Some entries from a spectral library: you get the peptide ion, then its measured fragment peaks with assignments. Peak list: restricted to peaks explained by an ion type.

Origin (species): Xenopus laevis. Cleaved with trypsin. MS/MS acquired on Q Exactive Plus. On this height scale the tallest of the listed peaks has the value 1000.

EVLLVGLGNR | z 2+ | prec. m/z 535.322
86.097 = 1000 [imm L/I]
615.356 = 684 [y6]
516.288 = 674 [y5]
201.123 = 495 [a2]
229.118 = 355 [b2]
728.437 = 349 [y7]
841.526 = 315 [y8]
342.202 = 266 [b3]
324.190 = 176 [b3-H2O]
199.180 = 156 [internal LL-CO]
227.175 = 71 [internal LL]
175.119 = 63 [y1]
346.182 = 61 [y3]
459.268 = 51 [y4]
211.105 = 48 [b2-H2O]
455.283 = 43 [b4]
329.152 = 39 [y3-NH3]
102.055 = 36 [a1]
Posterior probability: 0.99

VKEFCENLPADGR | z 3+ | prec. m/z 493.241
515.256 = 1000 [y5]
232.140 = 611 [y2]
258.131 = 276 [y5^2]
418.202 = 186 [y4]
850.374 = 134 [b7]
120.080 = 111 [imm F]
347.167 = 98 [y3]
141.102 = 96 [internal PA-CO]
169.096 = 76 [internal PA]
228.170 = 45 [b2]
102.055 = 38 [imm E]
357.212 = 36 [b3]
284.122 = 35 [internal PAD]
175.118 = 33 [y1]
Posterior probability: 0.99